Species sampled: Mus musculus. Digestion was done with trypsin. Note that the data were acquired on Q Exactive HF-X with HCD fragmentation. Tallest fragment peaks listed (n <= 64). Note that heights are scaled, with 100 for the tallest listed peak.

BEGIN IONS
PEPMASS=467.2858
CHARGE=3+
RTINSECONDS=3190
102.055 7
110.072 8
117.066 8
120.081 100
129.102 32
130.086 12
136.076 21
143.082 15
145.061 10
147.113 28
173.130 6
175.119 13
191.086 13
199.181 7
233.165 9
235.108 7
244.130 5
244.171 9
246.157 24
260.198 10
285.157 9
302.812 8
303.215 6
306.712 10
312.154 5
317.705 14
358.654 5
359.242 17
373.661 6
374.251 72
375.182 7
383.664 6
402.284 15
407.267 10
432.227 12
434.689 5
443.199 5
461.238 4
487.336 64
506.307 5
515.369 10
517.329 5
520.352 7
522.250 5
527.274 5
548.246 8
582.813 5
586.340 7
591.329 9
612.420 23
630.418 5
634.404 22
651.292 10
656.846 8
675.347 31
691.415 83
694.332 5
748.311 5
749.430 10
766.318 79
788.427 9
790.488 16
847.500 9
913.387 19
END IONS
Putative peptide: LERFEIPIKVR
Confidence: confident, 99%
Modified residues: none | Elemental formula: C65H110N18O16 | Error: +0.6 ppm | Bond coverage: 5 of 10 | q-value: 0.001 | Taxon: Mus musculus | Observed mass: 1398.836 Da | Order taken from the database: L1-E5, K9-V10
Labelled peaks: 102.055 (immonium E), 120.081 (immonium F), 175.119 (y1), 306.712 (y5^2), 402.284 (y3), 515.369 (y4), 612.420 (y5), 675.347 (b5), 788.427 (b6)
Probable second peptide in the scan: SMRFEDFLARK, 3+, precursor 467.24. Ions: 147.113 (y1), 303.215 (y2), 374.251 (y3), 375.182 (b3), 487.336 (y4), 522.250 (b4), 634.404 (y5), 651.292 (b5), 749.430 (y6), 766.318 (b6), 913.387 (b7)